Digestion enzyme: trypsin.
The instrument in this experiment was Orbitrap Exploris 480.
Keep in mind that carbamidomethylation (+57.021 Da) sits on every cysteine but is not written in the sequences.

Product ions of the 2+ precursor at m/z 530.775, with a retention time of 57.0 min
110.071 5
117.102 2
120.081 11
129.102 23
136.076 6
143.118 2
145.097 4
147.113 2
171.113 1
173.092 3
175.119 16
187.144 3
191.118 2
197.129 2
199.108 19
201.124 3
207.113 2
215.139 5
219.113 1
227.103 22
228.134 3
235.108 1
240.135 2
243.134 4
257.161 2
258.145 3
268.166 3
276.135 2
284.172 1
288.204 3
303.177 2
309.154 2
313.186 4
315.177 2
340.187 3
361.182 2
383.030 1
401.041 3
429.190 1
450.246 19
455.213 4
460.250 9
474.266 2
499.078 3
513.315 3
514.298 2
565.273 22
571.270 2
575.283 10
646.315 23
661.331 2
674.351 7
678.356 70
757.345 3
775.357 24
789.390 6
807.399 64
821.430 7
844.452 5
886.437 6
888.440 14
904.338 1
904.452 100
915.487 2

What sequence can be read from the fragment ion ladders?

Since the precursor at m/z 530.775 has charge 2+, its neutral mass is 1059.535 Da.

y fragments, read from the C-terminus, starting with one water and one proton (19.018):
y1 175.119: +156.101 = R
y2 303.177: +128.058 = Q
y3 450.246: +147.069 = F
y4 565.273: +115.027 = D
y5 678.356: +113.083 = L/I
y6 807.399: +129.043 = E
y7 904.452: +97.053 = P
Intact peptide (MH+) less the final y ion: 156.09 = a gap, perhaps R, or G + V

Combined: [gap 156.09]PELDFQR. These steps give only the mass of each gap. Mass does not tell L from I, so L stands for either.

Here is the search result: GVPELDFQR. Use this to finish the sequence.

Gap 156.09 -> GV (156.090)
The peptide's calculated mass is 1059.535 Da.

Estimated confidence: 99%
Peak assignments: 175.119 y1+, 303.177 y2+, 450.246 y3+, 565.273 y4+, 678.356 y5+, 807.399 y6+, 904.452 y7+, 886.437 b8+, 661.331 y5-NH3+, 789.390 y6-H2O+, 129.102 a2+, 197.129 internal VP, 199.108 internal PE-CO, 215.139 internal EL-CO, 227.103 internal PE, 243.134 internal EL, 276.135 internal FQ, 340.187 internal PEL, 455.213 internal PELD, 120.081 immonium F